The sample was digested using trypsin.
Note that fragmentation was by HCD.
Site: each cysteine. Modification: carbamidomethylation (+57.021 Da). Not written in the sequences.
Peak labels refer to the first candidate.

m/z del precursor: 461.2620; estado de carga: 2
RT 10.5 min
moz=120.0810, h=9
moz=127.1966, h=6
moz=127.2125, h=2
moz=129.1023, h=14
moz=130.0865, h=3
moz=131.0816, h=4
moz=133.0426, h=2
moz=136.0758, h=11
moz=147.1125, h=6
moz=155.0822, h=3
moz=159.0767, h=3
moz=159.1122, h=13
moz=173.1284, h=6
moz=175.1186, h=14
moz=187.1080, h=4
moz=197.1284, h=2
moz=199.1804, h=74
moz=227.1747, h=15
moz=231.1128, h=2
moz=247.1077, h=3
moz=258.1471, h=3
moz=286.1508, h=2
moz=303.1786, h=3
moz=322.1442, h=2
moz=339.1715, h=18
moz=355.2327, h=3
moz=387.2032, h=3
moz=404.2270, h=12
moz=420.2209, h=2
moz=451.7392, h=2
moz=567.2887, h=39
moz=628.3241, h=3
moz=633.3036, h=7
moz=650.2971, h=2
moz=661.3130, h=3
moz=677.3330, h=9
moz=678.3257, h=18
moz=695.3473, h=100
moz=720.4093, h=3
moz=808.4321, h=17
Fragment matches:
695.3473 → y5
199.1804 → a2
567.2887 → y4
678.3257 → y5-NH3
339.1715 → y5-H2O^2
808.4321 → y6
227.1747 → b2
175.1186 → y1
404.2270 → y3
136.0758 → imm. Y
677.3330 → y5-H2O
355.2327 → b3
303.1786 → y2
387.2032 → y3-NH3
286.1508 → y2-NH3
Hits:
#1 IIQYTQR (very high)
Mods: none
Calculated monoisotopic mass: 920.5080 Da
Intensity explained: 75%
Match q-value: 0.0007